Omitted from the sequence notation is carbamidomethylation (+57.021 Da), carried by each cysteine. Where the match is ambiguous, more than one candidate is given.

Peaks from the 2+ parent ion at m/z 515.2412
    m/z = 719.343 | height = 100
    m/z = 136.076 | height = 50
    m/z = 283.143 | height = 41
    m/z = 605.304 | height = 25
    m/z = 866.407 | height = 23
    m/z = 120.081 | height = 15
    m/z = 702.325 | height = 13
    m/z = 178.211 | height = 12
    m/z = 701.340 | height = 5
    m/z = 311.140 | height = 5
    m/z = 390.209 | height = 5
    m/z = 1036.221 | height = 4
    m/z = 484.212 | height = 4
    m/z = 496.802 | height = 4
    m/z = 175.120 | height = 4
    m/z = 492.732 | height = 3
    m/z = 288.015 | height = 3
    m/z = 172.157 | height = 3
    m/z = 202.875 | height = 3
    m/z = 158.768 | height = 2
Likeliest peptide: YFNSQTNR
Assignment confidence: very high
Modified residues: none
Chemical formula: C44H64N14O15
Calculated mass: 1028.4676 Da
Share of listed intensity explained: 88%
Bond coverage: 5 of 7
Neutral mass: 1028.468 Da
Order taken from the database: S4-Q5, T6-N7
Annotation:
ion	m/z
y1	175.120
y3	390.209
y5	605.304
y6	719.343
y7	866.407
b2	311.140
y6-18	701.340
y6-17	702.325
a2	283.143
imm. F	120.081
imm. Y	136.076

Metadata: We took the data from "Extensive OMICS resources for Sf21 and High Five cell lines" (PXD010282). The study's record names Spodoptera frugiperda and Trichoplusia ni. Sample details: strain: High Five; material: cells; extract: tryptic peptides, high pH reversed-phase prefractionated; method: MaxQuant Andromeda peak list, HCD FTMS. Cleavage enzyme: trypsin. Note that fragments of known charge are reported as if singly charged.